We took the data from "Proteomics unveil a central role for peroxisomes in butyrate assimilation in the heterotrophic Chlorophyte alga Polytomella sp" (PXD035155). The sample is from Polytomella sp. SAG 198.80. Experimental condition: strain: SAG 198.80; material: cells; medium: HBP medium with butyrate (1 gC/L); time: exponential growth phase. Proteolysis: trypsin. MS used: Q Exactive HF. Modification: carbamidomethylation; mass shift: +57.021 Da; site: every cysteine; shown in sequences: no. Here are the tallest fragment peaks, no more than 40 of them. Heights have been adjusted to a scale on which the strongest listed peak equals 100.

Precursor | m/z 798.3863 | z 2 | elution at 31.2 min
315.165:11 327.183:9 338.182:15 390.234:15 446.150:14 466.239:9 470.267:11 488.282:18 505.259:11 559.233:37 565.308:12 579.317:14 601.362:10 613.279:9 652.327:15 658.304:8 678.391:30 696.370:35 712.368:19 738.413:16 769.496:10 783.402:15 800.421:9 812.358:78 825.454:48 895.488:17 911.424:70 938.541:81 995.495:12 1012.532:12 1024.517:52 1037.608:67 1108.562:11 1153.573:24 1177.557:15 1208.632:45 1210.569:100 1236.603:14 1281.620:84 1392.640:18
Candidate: SVQAGELVCFDSGVK
Posterior probability: 0.99
Monoisotopic mass: 1594.7661 Da
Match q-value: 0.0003
Precursor neutral mass: 1594.758 Da
Order taken from the database: S1-Q3, G5-E6, S12-K15
Peak identities: 315.165 = b3 | 390.234 = y4 | 505.259 = y5 | 652.327 = y6 | 812.358 = y7 | 911.424 = y8 | 1024.517 = y9 | 1210.569 = y11 | 1281.620 = y12 | 1392.640 = y13-NH3